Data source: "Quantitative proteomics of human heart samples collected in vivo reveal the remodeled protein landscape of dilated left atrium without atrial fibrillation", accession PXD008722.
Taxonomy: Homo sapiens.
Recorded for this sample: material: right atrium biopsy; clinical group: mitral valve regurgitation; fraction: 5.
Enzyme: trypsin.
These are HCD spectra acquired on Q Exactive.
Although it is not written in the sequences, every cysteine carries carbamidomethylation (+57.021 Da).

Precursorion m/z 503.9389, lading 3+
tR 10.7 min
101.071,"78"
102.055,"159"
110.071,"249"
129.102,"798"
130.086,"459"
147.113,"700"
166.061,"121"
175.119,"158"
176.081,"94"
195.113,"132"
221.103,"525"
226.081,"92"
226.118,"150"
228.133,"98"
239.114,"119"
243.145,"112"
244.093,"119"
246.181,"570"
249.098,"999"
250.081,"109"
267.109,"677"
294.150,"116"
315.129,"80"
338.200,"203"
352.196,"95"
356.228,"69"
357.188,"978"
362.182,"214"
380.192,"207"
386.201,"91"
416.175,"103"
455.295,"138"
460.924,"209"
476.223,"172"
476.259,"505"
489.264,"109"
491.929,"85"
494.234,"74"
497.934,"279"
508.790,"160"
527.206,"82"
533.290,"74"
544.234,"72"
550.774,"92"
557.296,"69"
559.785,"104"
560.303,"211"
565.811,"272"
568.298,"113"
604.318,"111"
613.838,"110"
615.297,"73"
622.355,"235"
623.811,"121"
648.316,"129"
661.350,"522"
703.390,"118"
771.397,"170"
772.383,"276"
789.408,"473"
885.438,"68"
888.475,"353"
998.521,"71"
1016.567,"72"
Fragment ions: y1 +K (147.113) | y2 +V (246.181) | y4 +NE (489.264) | y5 +A (560.303) | y6 +T (661.350) | y7 +Q (789.408) | y8 +V (888.475) | y9 +K (1016.567) | y9 2+ (508.790) | y10 2+ +N (565.811) | y11 2+ +L (622.355) | y12 3+ +H (460.924) | b2 +EH (267.109) | b3 +L (380.192) | b4 +N (494.234) | b10 2+ (568.298) | y1-H2O (129.102) | y1-NH3 (130.086) | y7-H2O (771.397) | y7-NH3 (772.383) | y7-H2O 2+ (386.201) | y10-NH3 2+ (557.296) | y11-NH3 2+ (613.838) | b2-H2O (249.098) | b3-H2O (362.182) | b4-H2O (476.223) | b5-H2O (604.318) | b6-H2O (703.390) | b10-NH3 2+ (559.785) | b11-H2O 2+ (623.811) | a1 (102.055) | a2 (239.114) | a3 (352.196) | p-H2O 3+ (497.934) | internal NE-H2O (226.081) | internal LN (228.133) | internal NK (243.145) | internal NE (244.093) | internal ANE (315.129) | internal LNK (356.228) | internal TANE (416.175) | internal LNKV (455.295) | Q immonium (101.071) | H immonium (110.071)
Plausible peptides:
1. EHLNKVQTANEVK	0.99
Modified residues: none
Molecular formula: C64H108N20O22
Calculated monoisotopic mass: 1508.7947 Da
Explained intensity: 73%
Bonds covered: 12 of 12
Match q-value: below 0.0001
From protein: Kinesin-1 heavy chain (KIF5B, P33176)
Position in protein: 686-698
Measured neutral mass: 1508.795 Da
Order not fixed by the main ion series: none